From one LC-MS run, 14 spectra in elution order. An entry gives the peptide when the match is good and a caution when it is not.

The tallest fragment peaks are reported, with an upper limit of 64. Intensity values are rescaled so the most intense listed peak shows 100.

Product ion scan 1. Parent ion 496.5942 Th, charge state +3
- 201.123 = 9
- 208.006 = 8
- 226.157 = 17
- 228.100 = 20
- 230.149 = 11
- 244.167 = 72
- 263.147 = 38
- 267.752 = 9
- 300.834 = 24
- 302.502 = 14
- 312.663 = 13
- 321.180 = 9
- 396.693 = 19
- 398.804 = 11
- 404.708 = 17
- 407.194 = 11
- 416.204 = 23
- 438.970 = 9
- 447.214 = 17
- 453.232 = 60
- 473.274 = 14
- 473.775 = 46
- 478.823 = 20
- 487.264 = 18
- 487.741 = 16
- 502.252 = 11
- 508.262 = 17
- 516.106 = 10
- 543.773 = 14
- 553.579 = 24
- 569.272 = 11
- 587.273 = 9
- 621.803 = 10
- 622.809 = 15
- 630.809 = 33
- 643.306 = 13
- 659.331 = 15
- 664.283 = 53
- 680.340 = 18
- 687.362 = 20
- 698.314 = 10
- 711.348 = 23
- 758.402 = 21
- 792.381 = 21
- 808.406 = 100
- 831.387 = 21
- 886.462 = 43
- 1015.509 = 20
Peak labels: 226.16 y2-H2O+, 244.17 y2+, 473.27 b5+, 502.25 y4+, 508.26 y9++, 543.77 y10++, 621.80 y12-H2O++, 622.81 b12++, 630.81 y12++, 659.33 b7+, 680.34 y13++, 687.36 y5+, 758.40 y6+, 886.46 y8+, 1015.51 y9+
What it could be:
* KVSSAEGAAK[Carbamidomethyl]EEPK, moderate
Measured neutral mass: 1486.761 Da

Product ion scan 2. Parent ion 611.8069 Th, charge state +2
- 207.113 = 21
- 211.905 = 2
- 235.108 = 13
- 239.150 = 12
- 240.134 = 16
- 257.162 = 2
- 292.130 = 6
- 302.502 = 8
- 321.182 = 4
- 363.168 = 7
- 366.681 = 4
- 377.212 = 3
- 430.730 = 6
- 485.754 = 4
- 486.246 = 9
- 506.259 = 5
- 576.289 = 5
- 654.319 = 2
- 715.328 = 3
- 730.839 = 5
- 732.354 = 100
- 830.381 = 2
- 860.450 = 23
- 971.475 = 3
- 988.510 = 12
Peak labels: 207.11 a2+, 235.11 b2+, 257.16 int QK, 292.13 int YQ, 363.17 b3+, 366.68 y6++, 377.21 y3+, 430.73 y7++, 485.75 y8-H2O++, 486.25 y8-NH3++, 506.26 y4+, 576.29 y9++, 715.33 y6-NH3+, 732.35 y6+, 860.45 y7+, 971.48 y8-NH3+, 988.51 y8+
What it could be:
* AYQKPEETTR, very high
Backbone bonds with an ion: 6 of 9; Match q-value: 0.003; Measured neutral mass: 1221.599 Da; Stretches of unproven order: P5-E6, T8-R10

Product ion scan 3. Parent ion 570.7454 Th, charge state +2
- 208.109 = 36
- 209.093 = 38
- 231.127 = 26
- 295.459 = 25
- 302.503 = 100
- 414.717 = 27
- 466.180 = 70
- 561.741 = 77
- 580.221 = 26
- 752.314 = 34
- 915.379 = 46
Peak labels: 208.11 b2-H2O+, 209.09 b2-NH3+, 466.18 y3+, 561.74 prec-H2O++, 580.22 y4+, 752.31 y6+, 915.38 y7+
What it could be:
* QPYATNPC[Cysteinyl]K, high
Backbone bonds with an ion: 4 of 8; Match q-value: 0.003; Measured neutral mass: 1139.476 Da; Stretches of unproven order: Q1-P2, A4-T5, P7-K9

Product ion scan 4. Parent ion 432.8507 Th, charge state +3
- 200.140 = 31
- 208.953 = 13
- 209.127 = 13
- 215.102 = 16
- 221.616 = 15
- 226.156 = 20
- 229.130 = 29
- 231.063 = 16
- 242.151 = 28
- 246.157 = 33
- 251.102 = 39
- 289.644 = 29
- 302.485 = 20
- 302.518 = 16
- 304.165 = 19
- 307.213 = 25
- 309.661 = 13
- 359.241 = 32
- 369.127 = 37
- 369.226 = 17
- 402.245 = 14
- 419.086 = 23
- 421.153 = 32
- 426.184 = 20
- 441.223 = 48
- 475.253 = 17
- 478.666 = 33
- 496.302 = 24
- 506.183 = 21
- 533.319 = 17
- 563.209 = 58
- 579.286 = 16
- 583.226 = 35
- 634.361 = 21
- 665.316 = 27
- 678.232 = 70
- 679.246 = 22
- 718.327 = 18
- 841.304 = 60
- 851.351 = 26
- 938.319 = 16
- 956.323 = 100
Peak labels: 215.10 int VD, 242.15 b2+, 369.13 y2+, 421.15 y6++, 478.67 y7++, 506.18 y3+, 563.21 y4+, 583.23 y9-H2O++, 678.23 y5+, 841.30 y6+, 938.32 y7-H2O+, 956.32 y7+
What it could be:
* IQVDYDGHC[Cysteinyl]K, high
Backbone bonds with an ion: 7 of 9; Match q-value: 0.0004; Measured neutral mass: 1295.530 Da; Stretches of unproven order: I1-Q2, C9-K10

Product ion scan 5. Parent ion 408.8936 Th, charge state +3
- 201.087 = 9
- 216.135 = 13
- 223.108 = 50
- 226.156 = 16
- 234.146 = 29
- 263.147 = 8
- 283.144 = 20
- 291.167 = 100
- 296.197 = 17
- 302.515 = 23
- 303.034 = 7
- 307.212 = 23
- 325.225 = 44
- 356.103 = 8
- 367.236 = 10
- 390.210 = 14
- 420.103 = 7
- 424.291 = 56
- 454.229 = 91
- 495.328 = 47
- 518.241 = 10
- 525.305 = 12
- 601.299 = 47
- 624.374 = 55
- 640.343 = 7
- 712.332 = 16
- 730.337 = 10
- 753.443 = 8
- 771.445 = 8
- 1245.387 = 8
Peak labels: 201.09 int AE, 216.14 y2-H2O+, 226.16 b2+, 234.15 y2+, 291.17 y3+, 296.20 int PVV, 307.21 b3-H2O+, 325.23 b3+, 367.24 int PVVA, 424.29 b4+, 454.23 y4+, 495.33 b5+, 601.30 y5+, 624.37 b6+, 712.33 y6-H2O+, 730.34 y6+, 753.44 b7-H2O+, 771.45 b7+
What it could be:
* KPVVAEFYGSK, very high
Backbone bonds with an ion: 8 of 10; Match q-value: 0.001; Measured neutral mass: 1223.659 Da; Stretches of unproven order: K1-P2, S10-K11

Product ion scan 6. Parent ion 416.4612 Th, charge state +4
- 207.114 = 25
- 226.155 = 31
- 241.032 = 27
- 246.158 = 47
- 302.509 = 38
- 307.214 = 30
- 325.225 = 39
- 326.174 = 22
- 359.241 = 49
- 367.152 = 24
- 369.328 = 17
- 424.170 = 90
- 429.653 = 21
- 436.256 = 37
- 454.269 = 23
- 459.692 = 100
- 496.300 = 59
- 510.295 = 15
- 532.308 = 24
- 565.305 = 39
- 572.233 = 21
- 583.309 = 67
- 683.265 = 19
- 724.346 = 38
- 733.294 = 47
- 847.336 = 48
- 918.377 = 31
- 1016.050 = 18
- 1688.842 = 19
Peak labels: nothing assigned
What it could be: no reliable match
Measured neutral mass: 1661.816 Da

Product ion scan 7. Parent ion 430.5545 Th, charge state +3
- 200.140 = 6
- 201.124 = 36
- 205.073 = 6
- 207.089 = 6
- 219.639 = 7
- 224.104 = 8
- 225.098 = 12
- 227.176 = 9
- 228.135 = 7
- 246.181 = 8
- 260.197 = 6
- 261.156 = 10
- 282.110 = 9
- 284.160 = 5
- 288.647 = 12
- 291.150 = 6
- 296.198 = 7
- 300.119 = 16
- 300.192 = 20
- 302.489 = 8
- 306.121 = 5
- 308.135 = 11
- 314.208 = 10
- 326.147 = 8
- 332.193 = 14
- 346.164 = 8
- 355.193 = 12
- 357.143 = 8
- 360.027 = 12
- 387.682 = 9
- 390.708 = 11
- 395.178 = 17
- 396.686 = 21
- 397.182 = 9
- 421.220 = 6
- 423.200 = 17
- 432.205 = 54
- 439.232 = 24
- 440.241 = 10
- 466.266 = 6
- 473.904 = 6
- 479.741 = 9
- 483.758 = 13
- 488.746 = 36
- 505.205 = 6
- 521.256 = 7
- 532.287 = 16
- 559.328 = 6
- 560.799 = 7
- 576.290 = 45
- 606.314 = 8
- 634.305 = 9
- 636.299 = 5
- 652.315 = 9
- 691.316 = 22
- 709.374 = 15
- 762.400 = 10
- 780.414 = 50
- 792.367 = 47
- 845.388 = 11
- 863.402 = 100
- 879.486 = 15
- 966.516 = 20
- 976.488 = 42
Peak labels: nothing assigned
What it could be: unknown
Measured neutral mass: 1288.642 Da

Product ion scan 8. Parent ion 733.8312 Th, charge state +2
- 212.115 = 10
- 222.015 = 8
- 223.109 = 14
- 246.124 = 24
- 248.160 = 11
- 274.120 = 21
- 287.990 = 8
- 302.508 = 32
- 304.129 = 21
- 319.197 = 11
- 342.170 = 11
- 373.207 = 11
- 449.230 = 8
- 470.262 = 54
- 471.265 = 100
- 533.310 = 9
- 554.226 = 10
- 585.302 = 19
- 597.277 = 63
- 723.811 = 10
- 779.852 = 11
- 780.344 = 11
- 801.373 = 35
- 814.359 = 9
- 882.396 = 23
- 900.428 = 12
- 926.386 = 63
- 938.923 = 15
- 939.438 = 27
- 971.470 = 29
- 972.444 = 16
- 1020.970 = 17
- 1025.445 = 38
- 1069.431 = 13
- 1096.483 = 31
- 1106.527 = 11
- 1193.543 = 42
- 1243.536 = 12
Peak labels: 246.12 a2+, 274.12 b2+, 533.31 y5+, 597.28 y11++, 926.39 y8+, 1025.45 y9+, 1096.48 y10+, 1193.54 y11+
What it could be:
* SWPAVGNC[Cysteinyl]SSALR, very low
Measured neutral mass: 1465.648 Da

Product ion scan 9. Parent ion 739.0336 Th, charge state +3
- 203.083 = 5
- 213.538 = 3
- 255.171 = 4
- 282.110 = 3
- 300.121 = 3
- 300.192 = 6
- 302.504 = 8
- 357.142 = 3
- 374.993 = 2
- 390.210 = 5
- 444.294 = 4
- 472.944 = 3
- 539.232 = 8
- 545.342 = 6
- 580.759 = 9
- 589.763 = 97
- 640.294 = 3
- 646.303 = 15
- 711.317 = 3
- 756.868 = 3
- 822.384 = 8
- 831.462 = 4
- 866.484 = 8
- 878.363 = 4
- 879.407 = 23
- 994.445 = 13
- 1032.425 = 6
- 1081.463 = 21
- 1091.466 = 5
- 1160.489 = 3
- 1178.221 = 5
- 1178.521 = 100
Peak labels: nothing assigned
What it could be: unidentified
Measured neutral mass: 2214.079 Da

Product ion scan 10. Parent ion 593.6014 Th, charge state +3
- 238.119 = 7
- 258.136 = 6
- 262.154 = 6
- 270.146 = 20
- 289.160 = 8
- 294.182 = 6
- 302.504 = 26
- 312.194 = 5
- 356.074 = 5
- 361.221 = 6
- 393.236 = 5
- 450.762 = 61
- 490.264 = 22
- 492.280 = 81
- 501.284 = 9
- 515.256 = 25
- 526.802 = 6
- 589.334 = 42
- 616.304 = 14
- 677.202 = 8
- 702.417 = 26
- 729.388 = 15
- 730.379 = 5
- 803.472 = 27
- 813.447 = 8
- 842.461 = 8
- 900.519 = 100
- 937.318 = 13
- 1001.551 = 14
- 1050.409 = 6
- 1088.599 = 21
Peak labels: 258.14 y4++, 289.16 y2+, 515.26 y4+, 616.30 y5+, 677.20 b5+, 729.39 y6+, 937.32 b7+, 1050.41 b8+
What it could be:
* NPC[Cysteinyl]QDPYILTPENR, very low
Measured neutral mass: 1777.782 Da

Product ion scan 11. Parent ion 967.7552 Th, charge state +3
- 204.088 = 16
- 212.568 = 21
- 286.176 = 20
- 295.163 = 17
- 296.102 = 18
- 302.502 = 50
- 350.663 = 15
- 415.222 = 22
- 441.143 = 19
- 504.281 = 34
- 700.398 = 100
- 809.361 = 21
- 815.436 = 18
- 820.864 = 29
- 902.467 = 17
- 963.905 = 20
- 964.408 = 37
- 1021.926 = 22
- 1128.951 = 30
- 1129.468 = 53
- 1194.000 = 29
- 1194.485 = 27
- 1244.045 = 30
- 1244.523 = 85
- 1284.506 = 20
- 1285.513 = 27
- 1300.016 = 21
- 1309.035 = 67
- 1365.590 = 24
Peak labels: 286.18 b3+, 415.22 b4+, 504.28 y4+, 700.40 y6+, 809.36 y15++, 815.44 y7+, 902.47 y8+, 963.91 y18++, 964.41 y18++ isotope, 1128.95 y21++, 1284.51 b12+, 1285.51 b12+ isotope, 1300.02 y24-NH3++
What it could be:
* TALETESQDSAEPSGSEEESDPVSLER and a sodium ion in place of a proton (+21.982 Da), position not fixed by the fragments, low
Measured neutral mass: 2900.244 Da

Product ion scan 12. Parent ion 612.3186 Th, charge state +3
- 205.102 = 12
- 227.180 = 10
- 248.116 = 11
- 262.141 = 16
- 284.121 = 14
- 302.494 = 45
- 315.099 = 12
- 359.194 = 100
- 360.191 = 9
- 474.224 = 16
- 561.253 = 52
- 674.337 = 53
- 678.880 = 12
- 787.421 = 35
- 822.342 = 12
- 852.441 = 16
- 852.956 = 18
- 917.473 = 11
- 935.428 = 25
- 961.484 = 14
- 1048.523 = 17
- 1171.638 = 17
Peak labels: 205.10 a2+, 262.14 y2+, 359.19 y3+, 474.22 y4+, 561.25 y5+, 674.34 y6+, 678.88 y12++, 787.42 y7+, 822.34 b7+, 852.44 y15++, 935.43 b8+, 1048.52 b9+, 1171.64 y11+
What it could be:
* MTMDK[Carbamidomethyl]TGLLLLSDPDK, low
* MTM[Carbamidomethyl]DKTGLLLLSDPDK, very low
Localization is not certain.
Measured neutral mass: 1833.934 Da

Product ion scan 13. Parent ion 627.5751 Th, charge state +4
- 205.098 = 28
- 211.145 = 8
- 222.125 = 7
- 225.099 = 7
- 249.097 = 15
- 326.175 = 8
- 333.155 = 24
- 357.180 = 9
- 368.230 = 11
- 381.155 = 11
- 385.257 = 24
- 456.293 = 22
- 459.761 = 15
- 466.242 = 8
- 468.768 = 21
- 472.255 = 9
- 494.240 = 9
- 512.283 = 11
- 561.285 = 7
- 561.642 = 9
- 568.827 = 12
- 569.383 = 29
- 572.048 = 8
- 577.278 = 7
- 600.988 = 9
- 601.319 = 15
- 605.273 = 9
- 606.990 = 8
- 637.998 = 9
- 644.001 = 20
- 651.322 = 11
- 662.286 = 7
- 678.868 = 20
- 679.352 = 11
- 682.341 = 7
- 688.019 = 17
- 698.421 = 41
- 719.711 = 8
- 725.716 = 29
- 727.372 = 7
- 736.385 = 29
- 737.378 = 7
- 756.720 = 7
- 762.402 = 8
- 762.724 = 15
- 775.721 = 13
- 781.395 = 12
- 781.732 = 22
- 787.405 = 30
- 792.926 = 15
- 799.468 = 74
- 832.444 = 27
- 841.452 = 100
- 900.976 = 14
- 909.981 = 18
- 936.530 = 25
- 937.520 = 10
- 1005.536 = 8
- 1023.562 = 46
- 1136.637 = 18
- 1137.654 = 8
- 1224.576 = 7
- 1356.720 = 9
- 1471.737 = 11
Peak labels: 205.10 b2+, 211.15 int PI, 225.10 int SH, 326.18 int PID, 333.16 b3+, 357.18 int QLD, 368.23 y3-NH3+, 381.16 int DQH, 385.26 y3+, 456.29 y4+, 459.76 y8-H2O++, 468.77 y8++, 494.24 int LDQH, 512.28 y9++, 568.83 y10++, 569.38 y5+, 606.99 y16+++, 678.87 y12++, 688.02 y18+++, 698.42 y6+, 725.72 y19+++, 727.37 y13-H2O++, 736.39 y13++, 787.41 y21+++, 792.93 y14++, 799.47 y7+, 832.44 y15-H2O++, 841.45 y15++, 900.98 y16-H2O++, 909.98 y16++, 936.53 y8+, 1023.56 y9+, 1136.64 y10+, 1356.72 y12+
What it could be:
* FGQLDQHPIDGYLSHTELAPLR, very high
Backbone bonds with an ion: 17 of 21; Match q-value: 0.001; Measured neutral mass: 2506.271 Da; Stretches of unproven order: D5-Q6, G11-Y12, P20-R22

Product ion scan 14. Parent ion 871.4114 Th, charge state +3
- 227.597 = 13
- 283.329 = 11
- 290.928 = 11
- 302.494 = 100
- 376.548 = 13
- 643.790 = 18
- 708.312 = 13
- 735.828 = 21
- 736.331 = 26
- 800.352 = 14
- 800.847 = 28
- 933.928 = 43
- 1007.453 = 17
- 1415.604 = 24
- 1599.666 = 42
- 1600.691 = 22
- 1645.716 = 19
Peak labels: 708.31 y10++, 800.35 y12++, 933.93 y15++, 1007.45 y16++, 1415.60 y10+, 1599.67 y12+
What it could be:
* LLQDEFPGIPSPLDAAVEC[Glutathione]HR, very low
Measured neutral mass: 2611.212 Da

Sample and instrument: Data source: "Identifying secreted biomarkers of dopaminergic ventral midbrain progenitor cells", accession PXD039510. The origin of the sample is Homo sapiens. The sample: method: label-free LC-MS/MS, Q Exactive HF-X. Cleavage enzyme: trypsin. Acquired with HCD fragmentation.